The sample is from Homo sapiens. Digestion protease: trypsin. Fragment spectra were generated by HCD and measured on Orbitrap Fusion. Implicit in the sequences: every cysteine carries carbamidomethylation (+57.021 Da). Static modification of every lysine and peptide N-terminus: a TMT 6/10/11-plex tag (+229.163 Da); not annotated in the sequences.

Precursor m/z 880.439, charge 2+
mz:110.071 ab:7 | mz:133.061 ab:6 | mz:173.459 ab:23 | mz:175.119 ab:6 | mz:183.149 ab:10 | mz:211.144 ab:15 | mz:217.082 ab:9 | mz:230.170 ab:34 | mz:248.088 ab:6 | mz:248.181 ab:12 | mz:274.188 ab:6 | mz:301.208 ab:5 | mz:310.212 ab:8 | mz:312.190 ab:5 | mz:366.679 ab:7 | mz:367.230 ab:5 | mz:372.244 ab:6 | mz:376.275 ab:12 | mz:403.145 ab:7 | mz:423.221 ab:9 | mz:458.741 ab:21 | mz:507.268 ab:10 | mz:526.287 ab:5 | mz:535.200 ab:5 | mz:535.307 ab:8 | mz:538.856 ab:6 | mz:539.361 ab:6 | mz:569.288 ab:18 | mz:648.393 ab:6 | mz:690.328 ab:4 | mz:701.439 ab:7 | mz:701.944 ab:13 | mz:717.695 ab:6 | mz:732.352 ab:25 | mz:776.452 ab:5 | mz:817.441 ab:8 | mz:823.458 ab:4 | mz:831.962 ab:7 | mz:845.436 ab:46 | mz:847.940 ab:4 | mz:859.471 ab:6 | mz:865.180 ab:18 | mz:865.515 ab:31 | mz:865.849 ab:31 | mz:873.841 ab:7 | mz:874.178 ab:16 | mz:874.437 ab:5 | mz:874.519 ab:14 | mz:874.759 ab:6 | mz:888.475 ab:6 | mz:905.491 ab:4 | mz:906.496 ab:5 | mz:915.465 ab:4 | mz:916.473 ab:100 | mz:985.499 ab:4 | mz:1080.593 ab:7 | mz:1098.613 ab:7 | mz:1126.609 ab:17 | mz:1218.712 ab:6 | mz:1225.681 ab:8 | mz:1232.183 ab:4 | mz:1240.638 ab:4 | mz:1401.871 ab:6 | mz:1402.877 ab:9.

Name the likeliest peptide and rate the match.
#1 HSDYLAPLVTDADN: 0.99

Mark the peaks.
133.061 = y1; 248.088 = y2; 535.200 = y5; 367.230 = b1; 569.288 = b3; 732.352 = b4; 845.436 = b5; 916.473 = b6; 507.268 = b7 2+; 1126.609 = b8; 1225.681 = b9; 817.441 = a5; 888.475 = a6; 1098.613 = a8; 310.212 = int(PLV); 403.145 = int(TDAD); 526.287 = int(PLVTD); 110.071 = H immonium; 230.170 = intact tag